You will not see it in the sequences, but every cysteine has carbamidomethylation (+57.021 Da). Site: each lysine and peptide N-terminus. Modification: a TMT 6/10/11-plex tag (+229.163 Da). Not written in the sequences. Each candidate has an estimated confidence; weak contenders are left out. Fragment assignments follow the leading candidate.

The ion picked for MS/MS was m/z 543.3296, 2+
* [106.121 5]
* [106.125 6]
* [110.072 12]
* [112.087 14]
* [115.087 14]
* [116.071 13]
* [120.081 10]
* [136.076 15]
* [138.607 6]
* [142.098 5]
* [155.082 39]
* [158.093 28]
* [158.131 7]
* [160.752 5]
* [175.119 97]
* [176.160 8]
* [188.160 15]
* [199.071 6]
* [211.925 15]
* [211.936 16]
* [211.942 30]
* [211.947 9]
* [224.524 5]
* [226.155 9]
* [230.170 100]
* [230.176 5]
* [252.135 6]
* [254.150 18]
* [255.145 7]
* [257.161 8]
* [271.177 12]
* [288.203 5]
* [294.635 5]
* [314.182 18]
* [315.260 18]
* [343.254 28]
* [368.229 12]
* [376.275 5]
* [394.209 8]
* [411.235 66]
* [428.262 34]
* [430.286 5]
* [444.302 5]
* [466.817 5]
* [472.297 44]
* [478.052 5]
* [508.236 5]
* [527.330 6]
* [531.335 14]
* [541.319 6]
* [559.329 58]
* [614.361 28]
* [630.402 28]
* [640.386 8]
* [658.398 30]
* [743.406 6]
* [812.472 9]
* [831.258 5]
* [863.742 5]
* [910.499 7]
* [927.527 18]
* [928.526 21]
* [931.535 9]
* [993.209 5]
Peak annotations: [(112.087, "imm R-NH3"), (155.082, "internal-PG"), (158.093, "y1-NH3"), (175.119, "y1"), (230.170, "cleaved tag"), (254.150, "internal-VPG"), (257.161, "y2-NH3"), (314.182, "y3-NH3"), (315.260, "a1"), (343.254, "b1"), (411.235, "y4-NH3"), (428.262, "y4"), (444.302, "a2"), (472.297, "b2"), (527.330, "y5"), (531.335, "a3"), (541.319, "b3-H2O"), (559.329, "b3"), (614.361, "y6"), (630.402, "a4"), (640.386, "b4-H2O"), (658.398, "b4"), (743.406, "y7"), (812.472, "b6")]
Suggested sequence: IESVPGVR (very strong, 99%)
Formula: C45[13C]4H85N12[15N]O14
Mass error: +0.3 ppm
Explained intensity: 66%
Backbone bonds with an ion: 6 of 7
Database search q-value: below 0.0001
Observed mass: 1084.645 Da

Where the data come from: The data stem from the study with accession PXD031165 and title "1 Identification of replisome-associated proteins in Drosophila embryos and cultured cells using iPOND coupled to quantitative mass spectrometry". Biological source: Drosophila melanogaster. Sample conditions: material: whole embryos; time: 3-5 h after egg laying (post-MZT); extract: iPOND streptavidin pull-down of EdU-labelled nascent chromatin; multiplexed conditions: EdU pulse and thymidine chase replicates. Digested with trypsin. Precursors were fragmented using HCD.